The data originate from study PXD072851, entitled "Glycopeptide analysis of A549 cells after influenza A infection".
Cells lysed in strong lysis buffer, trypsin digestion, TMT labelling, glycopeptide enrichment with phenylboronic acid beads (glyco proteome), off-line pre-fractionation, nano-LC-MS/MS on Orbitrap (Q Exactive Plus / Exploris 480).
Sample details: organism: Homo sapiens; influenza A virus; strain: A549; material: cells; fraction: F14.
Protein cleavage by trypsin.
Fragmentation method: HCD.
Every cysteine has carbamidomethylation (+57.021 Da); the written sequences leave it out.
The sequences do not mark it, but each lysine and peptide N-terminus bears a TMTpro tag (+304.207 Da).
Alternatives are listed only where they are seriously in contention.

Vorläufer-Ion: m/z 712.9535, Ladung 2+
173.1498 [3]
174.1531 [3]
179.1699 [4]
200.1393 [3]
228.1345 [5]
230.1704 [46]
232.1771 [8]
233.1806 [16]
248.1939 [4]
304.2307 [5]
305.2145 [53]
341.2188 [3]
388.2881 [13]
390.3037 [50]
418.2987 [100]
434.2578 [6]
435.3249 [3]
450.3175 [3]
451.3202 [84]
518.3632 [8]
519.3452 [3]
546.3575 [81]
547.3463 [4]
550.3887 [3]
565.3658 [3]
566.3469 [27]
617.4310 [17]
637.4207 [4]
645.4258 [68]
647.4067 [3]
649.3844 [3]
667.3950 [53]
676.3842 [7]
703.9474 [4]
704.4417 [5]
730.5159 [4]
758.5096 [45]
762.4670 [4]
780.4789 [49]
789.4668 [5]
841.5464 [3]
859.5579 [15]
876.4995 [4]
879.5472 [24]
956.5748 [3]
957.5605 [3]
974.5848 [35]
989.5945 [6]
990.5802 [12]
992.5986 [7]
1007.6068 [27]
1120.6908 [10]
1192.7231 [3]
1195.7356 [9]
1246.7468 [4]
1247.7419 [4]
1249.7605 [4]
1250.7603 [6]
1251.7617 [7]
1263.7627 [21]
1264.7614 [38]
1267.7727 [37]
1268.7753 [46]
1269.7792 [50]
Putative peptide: IQVLTDK, medium / LQVLTDK, very low
Leucine and isoleucine cannot be told apart here.
Peaks accounted for for the leading candidate: 451.3202 y1 | 566.3469 y2 | 667.3950 y3 | 780.4789 y4 | 879.5472 y5 | 1007.6068 y6 | 418.2987 b1 | 546.3575 b2 | 645.4258 b3 | 758.5096 b4 | 859.5579 b5 | 974.5848 b6 | 649.3844 y3-H2O | 762.4670 y4-H2O | 989.5945 y6-H2O | 990.5802 y6-NH3 | 841.5464 b5-H2O | 956.5748 b6-H2O | 957.5605 b6-NH3 | 390.3037 a1 | 518.3632 a2 | 617.4310 a3 | 730.5159 a4 | 703.9474 precursor-H2O(2+) | 704.4417 precursor-NH3(2+) | 200.1393 int. QV-CO | 228.1345 int. QV | 341.2188 int. QVL | 305.2145 cleaved tag